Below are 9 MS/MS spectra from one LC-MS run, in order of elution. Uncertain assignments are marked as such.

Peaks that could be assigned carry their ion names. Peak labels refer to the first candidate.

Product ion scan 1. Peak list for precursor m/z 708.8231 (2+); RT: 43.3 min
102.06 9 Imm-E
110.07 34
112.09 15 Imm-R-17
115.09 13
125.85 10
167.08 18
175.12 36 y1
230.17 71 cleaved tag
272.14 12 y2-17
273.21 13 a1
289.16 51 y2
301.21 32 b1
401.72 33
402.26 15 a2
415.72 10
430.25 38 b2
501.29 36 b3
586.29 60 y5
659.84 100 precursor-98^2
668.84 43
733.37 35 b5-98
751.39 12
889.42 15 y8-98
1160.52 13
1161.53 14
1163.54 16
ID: [+229.1629]-AEAYS[+79.9663]PAENR - confident, 99%

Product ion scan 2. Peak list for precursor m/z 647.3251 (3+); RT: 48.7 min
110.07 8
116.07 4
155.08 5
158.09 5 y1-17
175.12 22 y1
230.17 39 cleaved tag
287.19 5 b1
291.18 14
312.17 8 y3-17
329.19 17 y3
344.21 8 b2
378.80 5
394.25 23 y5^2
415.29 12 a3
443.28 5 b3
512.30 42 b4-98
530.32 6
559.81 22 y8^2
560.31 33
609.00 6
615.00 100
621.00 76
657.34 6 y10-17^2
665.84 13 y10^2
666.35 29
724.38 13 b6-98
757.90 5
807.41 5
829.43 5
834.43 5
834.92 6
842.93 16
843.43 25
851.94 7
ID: [+229.1629]-GGVS[+79.9663]PDSEDK[+229.1629]TPGR - confident, 99%

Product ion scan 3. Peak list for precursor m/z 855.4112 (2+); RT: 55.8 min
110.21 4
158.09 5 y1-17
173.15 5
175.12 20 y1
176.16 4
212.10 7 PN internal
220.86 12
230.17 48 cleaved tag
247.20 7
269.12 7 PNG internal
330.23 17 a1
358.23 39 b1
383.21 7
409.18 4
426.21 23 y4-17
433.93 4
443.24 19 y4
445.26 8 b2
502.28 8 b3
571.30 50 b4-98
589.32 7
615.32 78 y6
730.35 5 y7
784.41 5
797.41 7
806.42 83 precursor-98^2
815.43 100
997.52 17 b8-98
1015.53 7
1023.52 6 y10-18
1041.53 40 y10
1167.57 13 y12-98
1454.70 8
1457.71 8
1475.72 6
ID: [+229.1629]-QSGS[+79.9663]PTLDTAPNGR - confident, 98%

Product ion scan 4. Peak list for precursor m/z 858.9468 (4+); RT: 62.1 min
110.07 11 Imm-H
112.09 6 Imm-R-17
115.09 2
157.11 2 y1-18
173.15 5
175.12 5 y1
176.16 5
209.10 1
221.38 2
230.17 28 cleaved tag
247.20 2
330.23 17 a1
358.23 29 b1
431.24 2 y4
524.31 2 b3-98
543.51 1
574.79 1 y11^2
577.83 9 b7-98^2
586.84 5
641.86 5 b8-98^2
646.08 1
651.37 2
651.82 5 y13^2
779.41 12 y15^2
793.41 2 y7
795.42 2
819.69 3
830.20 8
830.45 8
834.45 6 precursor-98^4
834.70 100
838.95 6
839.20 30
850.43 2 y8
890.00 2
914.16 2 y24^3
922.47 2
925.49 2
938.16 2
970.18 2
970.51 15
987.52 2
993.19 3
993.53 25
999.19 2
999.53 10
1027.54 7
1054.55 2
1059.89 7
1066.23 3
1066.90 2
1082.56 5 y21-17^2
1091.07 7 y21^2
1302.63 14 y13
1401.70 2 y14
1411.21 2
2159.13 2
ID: [+229.1629]-QPS[+79.9663]ASK[+229.1629]DQPLAVDRVPGPSNGPQHAQGR - tentative, 60%; else [+229.1629]-QPSAS[+79.9663]K[+229.1629]DQPLAVDRVPGPSNGPQHAQGR - doubtful, 30%

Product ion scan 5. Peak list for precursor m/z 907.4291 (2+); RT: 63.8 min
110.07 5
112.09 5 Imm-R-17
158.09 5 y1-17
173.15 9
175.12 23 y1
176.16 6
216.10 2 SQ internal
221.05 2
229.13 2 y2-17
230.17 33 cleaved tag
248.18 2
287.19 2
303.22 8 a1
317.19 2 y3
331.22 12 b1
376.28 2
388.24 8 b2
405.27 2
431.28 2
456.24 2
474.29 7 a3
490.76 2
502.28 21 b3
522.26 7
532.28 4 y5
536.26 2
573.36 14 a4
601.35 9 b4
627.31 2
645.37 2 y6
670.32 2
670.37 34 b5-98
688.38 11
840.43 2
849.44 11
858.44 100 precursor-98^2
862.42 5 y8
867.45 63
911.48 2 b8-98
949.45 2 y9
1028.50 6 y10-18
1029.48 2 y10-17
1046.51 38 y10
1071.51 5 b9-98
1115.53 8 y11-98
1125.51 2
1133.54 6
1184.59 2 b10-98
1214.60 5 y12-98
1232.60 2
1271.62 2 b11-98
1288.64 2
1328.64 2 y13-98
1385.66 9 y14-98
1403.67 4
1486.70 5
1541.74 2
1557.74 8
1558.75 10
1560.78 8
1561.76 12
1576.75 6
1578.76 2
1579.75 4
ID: [+229.1629]-TGNVS[+79.9663]PSGC[+57.0215]LSQAAR - confident, 99%

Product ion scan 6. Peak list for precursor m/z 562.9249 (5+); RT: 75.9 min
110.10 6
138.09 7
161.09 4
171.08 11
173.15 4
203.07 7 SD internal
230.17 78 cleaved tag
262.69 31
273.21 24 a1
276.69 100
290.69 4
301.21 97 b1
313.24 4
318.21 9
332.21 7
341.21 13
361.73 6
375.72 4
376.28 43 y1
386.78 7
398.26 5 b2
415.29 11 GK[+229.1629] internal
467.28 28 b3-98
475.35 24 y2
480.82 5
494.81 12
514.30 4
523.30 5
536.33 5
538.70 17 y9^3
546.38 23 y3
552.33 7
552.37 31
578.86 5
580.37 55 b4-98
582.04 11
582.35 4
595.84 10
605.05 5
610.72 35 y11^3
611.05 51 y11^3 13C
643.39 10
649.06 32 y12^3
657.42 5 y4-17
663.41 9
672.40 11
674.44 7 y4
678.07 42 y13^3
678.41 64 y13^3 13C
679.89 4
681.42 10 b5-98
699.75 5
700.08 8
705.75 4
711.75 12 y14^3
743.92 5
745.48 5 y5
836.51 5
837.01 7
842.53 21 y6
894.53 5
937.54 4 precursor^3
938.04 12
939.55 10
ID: [+229.1629]-APS[+79.9663]LTSDSEGK[+229.1629]K[+229.1629]PAQAVK[+229.1629] - confident, 98%

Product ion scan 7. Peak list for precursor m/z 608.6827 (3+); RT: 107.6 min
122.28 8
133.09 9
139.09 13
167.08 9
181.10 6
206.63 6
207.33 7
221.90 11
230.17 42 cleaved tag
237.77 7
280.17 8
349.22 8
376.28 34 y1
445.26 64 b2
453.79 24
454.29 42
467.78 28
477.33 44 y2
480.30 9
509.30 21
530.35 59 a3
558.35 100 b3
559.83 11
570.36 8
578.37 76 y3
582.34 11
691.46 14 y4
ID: [+229.1629]-TNIPLS[+79.9663]PTLTTK[+229.1629] - confident, 98%

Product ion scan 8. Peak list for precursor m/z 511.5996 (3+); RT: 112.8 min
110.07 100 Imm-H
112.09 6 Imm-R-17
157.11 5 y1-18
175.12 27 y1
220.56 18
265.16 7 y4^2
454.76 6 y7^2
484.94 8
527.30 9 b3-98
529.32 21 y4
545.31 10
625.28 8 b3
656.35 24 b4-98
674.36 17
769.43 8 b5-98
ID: [+229.1629]-S[+79.9663]LDEIHPTRR - confident, 99%

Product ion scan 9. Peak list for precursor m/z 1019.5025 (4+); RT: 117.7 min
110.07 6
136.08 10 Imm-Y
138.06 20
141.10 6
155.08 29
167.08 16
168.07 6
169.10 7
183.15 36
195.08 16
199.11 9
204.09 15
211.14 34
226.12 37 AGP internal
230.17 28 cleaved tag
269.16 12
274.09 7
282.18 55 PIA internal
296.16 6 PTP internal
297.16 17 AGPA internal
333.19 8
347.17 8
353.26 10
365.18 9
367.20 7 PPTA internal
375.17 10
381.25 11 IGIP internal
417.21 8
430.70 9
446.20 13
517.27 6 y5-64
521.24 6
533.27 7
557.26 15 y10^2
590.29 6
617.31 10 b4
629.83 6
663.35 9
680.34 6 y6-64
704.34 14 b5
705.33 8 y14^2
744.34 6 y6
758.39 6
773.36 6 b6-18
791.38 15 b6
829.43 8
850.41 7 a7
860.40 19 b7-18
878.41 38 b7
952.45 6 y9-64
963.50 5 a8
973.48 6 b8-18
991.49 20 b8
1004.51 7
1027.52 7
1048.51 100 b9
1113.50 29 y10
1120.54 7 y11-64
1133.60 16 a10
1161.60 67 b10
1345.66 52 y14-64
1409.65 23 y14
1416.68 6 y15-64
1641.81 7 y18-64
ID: [+229.1629]-ENSGSSSIGIPIAVPTPS[+79.9663]PPTAGPAAPGAAPGSQYGTM[+15.9949]TR - tentative, 50%; else [+229.1629]-ENSGSSSIGIPIAVPT[+79.9663]PSPPTAGPAAPGAAPGSQYGTM[+15.9949]TR - doubtful, 35%; else [+229.1629]-ENSGSSSIGIPIAVPTPSPPT[+79.9663]AGPAAPGAAPGSQYGTM[+15.9949]TR - doubtful, 5%

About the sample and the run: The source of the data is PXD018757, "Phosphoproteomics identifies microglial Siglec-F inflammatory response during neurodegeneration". Material from Mus musculus was analysed. Sample conditions: method: TMT labelled, phosphopeptide enrichment, LC-MS/MS. Peptides were produced with trypsin as the protease. Peptide fragmentation: HCD.